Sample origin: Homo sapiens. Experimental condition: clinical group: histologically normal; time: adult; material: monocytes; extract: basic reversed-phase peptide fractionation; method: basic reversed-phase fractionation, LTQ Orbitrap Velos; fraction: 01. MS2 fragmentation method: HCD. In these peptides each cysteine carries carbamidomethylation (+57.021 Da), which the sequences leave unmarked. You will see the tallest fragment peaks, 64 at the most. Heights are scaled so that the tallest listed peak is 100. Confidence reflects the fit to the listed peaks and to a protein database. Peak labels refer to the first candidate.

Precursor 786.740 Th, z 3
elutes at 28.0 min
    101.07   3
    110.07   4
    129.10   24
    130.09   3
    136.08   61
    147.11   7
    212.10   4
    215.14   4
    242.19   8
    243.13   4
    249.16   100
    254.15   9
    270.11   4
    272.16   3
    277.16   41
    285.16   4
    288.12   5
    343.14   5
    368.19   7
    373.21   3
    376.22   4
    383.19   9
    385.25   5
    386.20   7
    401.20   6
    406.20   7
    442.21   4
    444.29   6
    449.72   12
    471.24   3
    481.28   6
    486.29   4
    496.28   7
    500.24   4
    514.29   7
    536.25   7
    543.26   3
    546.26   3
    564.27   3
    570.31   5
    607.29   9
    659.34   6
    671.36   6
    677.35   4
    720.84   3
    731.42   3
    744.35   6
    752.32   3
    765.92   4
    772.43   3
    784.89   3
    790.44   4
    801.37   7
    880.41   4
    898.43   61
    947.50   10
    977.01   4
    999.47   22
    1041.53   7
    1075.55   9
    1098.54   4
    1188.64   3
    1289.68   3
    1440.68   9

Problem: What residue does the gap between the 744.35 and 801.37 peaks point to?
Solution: Gap: 57.02 | Match: glycine (G) | Residue mass: 57.02

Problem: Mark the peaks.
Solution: y1 147.11 | y3 376.22 | y4 536.25 | y5 607.29 | y6 744.35 | y7 801.37 | y8 898.43 | y8++ 449.72 | y9 999.47 | y9++ 500.24 | y10 1098.54 | y13 1440.68 | y13++ 720.84 | y14++ 784.89 | y18++ 977.01 | y19++ 1041.53 | b2 277.16 | b3 406.20 | b5 564.27 | b6 677.35 | b7 790.44 | y1-H2O 129.10 | y1-NH3 130.09 | y8-H2O 880.41 | b5-H2O 546.26 | b6-H2O 659.34 | b7-H2O 772.43 | a2 249.16 | int PN 212.10 | int TL 215.14 | int LK 242.19 | int LE 243.13 | int GTL-H2O 254.15 | int EGT-H2O 270.11 | int GTL 272.16 | int EGT 288.12 | int PNM 343.14 | int GTLL 385.25 | int LEGT 401.20 | int PNMV 442.21 | int KPNM 471.24 | int PNMVT 543.26 | imm Q 101.07 | imm H 110.07 | imm Y 136.08

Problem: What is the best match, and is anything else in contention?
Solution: YLEGTLLKPNMVTPGHACTQK
Confidence in the match: firm, 99%
Not ruled out: nothing close

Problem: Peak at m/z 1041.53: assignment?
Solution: Ion: y19++. m/z: 1041.53. Corresponds to the last 19 residues (EGTLLKPNMVTPGHACTQK), charge 2+.